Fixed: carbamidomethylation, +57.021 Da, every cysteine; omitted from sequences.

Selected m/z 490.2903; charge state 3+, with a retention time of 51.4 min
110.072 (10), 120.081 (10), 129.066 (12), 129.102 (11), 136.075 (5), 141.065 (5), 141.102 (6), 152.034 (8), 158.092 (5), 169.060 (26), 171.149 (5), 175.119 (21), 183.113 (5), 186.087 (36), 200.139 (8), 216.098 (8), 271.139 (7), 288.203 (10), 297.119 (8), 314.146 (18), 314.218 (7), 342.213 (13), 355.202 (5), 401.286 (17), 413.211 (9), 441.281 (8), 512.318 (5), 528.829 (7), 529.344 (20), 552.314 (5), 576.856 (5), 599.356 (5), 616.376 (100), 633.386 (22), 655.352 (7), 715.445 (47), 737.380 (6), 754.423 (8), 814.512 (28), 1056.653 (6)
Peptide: GQQVK[GG]VVSQLLR
Certainty: secure
Share of listed intensity explained: 80%
Bonds covered: 10 of 11
Order not fixed by the main ion series: G1-Q2
Assignments:
158.092 a2
169.060 b2-NH3
175.119 y1
186.087 b2
216.098 internal SQ
288.203 y2
297.119 b3-NH3
314.146 b3
314.218 internal VK[GG]-CO
342.213 internal VK[GG]
401.286 y3
413.211 b4
441.281 internal VK[GG]V
512.318 y4-NH3
528.829 y8²⁺
529.344 y4
599.356 y5-NH3
616.376 y5
633.386 y10-H2O²⁺
655.352 b5
715.445 y6
754.423 b6
814.512 y7
1056.653 y8

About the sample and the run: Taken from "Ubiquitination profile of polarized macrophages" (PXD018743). organism=Mus musculus. Sample details: material: macrophages; treatment: interleukin-4; extract: K-ε-GG ubiquitin remnant peptide enrichment. For digestion, trypsin was used. Fragment spectra were generated by HCD and measured on Q Exactive.